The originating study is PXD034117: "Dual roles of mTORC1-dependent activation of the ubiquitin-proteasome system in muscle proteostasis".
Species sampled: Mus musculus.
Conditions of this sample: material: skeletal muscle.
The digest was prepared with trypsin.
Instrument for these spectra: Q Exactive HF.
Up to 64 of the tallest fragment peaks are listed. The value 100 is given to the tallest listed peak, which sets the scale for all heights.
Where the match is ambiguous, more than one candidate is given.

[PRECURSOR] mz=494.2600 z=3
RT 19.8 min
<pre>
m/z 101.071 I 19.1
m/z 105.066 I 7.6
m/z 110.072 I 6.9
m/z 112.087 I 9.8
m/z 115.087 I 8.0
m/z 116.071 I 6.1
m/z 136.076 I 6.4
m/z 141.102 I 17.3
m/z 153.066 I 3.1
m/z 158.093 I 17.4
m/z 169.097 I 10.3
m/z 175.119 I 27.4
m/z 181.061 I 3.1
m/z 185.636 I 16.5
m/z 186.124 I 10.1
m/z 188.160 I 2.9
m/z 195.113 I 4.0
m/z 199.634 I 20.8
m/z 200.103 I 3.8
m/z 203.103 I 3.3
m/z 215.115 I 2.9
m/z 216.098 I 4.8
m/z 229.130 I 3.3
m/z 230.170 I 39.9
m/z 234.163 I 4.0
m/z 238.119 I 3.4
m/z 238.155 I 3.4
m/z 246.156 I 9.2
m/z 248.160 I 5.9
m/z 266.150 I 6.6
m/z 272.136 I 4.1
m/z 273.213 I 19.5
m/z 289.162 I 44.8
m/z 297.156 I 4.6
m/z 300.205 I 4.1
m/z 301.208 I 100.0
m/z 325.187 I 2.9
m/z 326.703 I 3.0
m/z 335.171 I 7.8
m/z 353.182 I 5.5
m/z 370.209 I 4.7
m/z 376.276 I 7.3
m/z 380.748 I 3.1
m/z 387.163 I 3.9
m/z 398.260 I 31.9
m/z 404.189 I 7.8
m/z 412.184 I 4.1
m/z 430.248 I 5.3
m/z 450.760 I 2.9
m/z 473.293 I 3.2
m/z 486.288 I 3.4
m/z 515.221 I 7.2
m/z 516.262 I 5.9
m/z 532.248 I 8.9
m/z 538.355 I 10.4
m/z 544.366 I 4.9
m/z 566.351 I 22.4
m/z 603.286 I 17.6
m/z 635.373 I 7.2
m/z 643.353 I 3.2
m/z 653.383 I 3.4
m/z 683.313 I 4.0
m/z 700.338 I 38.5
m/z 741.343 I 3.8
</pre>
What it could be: {"[TMT6plex]-APPASQPAQDGGR": "strong, 90%"}
Modifications: a TMT 6/10/11-plex tag on the N-terminus; Calculated monoisotopic mass: 1479.7633 Da; Precursor error: -3.5 ppm; Explained intensity: 73%; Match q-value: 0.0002; Organism: Mus musculus; Precursor neutral mass: 1479.758 Da; Residues the ladder does not order: P3-A4
What each peak is:
301.208	b1
289.162	y3
230.170	whole tag
700.338	y7
398.260	b2
175.119	y1
566.351	b4
273.213	a1
101.071	immonium Q
603.286	y6
158.093	y1-NH3
141.102	internal PA-CO
538.355	a4
169.097	internal PA
112.087	immonium R-NH3
532.248	y5
404.189	y4
515.221	y5-NH3
635.373	b5-H2O
266.150	internal PPA
353.182	internal PPAS
216.098	internal SQ
297.156	internal QPA
272.136	y3-NH3
412.184	internal PAQD
195.113	internal PP
683.313	y7-NH3
387.163	y4-NH3
200.103	internal AQ
653.383	b5
215.115	y2-NH3